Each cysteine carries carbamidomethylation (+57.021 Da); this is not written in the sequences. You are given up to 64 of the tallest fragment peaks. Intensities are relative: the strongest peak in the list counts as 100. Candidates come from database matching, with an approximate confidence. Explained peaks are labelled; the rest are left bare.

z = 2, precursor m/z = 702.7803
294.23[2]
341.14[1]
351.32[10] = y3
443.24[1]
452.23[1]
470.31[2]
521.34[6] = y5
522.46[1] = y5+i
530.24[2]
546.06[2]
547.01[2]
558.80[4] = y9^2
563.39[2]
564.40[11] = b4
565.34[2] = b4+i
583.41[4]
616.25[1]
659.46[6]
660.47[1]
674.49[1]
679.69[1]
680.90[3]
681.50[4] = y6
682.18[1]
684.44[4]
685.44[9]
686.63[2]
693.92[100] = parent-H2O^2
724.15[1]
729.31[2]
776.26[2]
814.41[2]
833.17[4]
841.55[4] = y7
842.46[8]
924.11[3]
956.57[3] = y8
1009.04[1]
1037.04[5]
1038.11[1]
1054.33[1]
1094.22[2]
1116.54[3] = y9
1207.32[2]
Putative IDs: {"QCCDCCGLGLR(+6.02)": "99%"}
Elemental formula: C45[13C]6H87N19O19S4
Bond coverage: 6 of 10
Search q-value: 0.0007
Protein's organism: Mus musculus
Neutral mass: 1403.546 Da
Order not fixed by the main ion series: Q1-C2, G7-L8, G9-R11

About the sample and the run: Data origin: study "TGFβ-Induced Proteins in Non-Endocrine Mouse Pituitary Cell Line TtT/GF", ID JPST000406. Taxonomy: Mus musculus. The sample: strain: TtT/GF; material: cultured cells; silac mix: vehicle (light) and TGFβ (heavy); fraction: fraction 9. Proteolysis was carried out with trypsin. The spectra were recorded on LTQ Orbitrap. Fragment masses are of low resolution, good to about 0.5 m/z.